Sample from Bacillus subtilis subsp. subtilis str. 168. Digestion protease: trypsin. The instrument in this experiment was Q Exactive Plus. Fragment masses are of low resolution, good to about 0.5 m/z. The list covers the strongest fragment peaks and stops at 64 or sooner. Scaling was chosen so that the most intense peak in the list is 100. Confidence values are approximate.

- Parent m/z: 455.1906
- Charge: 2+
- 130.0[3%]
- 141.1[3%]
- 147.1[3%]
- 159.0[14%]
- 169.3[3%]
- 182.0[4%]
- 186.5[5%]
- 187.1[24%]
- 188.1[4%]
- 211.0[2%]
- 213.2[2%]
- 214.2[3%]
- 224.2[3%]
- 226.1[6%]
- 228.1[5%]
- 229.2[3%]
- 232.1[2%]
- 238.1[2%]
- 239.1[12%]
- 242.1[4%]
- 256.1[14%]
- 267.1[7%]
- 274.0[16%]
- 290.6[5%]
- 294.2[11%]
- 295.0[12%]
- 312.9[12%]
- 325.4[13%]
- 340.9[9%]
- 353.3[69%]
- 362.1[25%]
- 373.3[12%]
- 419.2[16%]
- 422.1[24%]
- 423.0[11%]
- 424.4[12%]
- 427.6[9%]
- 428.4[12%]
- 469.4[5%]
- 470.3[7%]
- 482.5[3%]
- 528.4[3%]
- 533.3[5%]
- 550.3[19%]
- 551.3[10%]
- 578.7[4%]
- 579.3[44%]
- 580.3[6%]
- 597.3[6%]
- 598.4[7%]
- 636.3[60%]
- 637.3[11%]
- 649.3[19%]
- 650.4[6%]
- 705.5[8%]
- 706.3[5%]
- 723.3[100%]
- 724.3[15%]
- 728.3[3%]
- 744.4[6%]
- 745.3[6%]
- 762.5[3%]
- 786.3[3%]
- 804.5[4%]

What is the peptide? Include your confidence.
DASGPYHY
Est. probability: 0.98
Other possibilities: n/a

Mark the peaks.
159.0: a2+, 182.0: y1+, 187.1: b2+, 256.1: b3-H2O+, 274.0: b3+, 353.3: y6-H2O++, 362.1: y6++, 579.3: y4+, 580.3: y4+ 13C, 636.3: y5+, 637.3: y5+ 13C, 723.3: y6+, 724.3: y6+ 13C, 728.3: b7+

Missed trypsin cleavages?
The peptide contains none.

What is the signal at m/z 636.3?
At m/z 636.3: y5+, corresponding to the last 5 residues (GPYHY), charge 1+.

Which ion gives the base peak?
m/z 723.3: y6+, the last 6 residues (SGPYHY), charge 1+.

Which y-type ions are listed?
y1, y4, y5 and y6.